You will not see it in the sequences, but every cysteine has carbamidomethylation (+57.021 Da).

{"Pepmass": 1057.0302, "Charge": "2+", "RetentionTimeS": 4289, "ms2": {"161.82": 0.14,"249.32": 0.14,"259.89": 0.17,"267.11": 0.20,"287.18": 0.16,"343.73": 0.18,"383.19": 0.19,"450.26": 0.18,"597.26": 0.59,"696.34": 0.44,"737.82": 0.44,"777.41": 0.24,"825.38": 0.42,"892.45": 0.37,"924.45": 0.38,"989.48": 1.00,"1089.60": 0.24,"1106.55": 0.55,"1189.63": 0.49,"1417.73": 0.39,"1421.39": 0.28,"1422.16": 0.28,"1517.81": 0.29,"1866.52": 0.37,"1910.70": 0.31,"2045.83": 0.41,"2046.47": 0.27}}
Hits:
- SSGVHEVEVTVPDTITEWK, 90%
Molecular formula: C93H145N23O33
Calculated monoisotopic mass: 2112.0375 Da
Mass error: +3.9 ppm
Intensity explained: 55%
Backbone bonds with an ion: 7 of 18
Observed mass: 2112.046 Da
Cleavage: one end was not made by the enzyme
Ion assignments: y8 = 989.48; b6 = 597.26; b11-H2O = 1106.55; y10 = 1189.63; b7 = 696.34; b8 = 825.38; y12 = 1417.73; b9 = 924.45; y7 = 892.45; y6 = 777.41; int(HE) = 267.11

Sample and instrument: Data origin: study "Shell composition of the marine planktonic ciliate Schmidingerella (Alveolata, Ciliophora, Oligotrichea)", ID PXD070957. Conditions of this sample: organism: Schmidingerella; strain: SPMC 176; material: shells; medium: artificial seawater with f/2 medium, fed Heterocapsa triquetra and Isochrysis galbana; extract: proteinase K then trypsin digest. The enzyme used for digestion was trypsin. The peptide ions were fragmented by HCD; the mass spectrometer was Q Exactive.